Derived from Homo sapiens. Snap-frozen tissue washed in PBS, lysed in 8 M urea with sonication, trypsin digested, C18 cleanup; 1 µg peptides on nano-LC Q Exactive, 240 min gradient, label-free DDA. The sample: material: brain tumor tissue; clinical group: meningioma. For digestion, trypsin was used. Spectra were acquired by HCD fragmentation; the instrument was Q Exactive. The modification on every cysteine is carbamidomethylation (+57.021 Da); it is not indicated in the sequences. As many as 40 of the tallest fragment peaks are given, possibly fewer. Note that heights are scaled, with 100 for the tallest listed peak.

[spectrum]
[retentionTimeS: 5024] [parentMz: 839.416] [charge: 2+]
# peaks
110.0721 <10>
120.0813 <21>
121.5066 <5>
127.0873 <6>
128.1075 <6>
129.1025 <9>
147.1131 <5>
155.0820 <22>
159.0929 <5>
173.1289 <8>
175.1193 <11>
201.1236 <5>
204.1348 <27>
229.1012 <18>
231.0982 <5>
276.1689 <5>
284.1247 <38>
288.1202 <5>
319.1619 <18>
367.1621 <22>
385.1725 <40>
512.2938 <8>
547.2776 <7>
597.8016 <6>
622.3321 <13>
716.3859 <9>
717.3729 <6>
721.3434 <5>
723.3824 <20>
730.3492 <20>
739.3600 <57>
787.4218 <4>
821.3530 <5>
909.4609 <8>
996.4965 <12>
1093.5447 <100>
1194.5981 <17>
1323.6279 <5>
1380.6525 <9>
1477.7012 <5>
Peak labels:
- y1, 175.1193
- y6, 622.3321
- y7, 723.3824
- y8, 909.4609
- y9, 996.4965
- y10, 1093.5447
- y10(2+), 547.2776
- y11, 1194.5981
- y11(2+), 597.8016
- y12, 1323.6279
- y13, 1380.6525
- y14, 1477.7012
- y14(2+), 739.3600
- b2, 201.1236
- y14-H2O(2+), 730.3492
- a2, 173.1289
- internal-PG-CO, 127.0873
- internal-PG, 155.0820
- internal-ET, 231.0982
- internal-PGE, 284.1247
- internal-GET, 288.1202
- internal-TPGE, 385.1725
- imm(F), 120.0813
- imm(W), 159.0929
Candidates, best first:
* VTPGETPSWTGSGFVR (99%)
Calculated mass: 1676.8158 Da
Explained intensity: 73%
Backbone bonds with an ion: 10 of 15
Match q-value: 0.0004
Observed mass: 1676.817 Da
Peptide ends: one end was not made by the enzyme
Order not fixed by the main ion series: V1-T2, G11-V15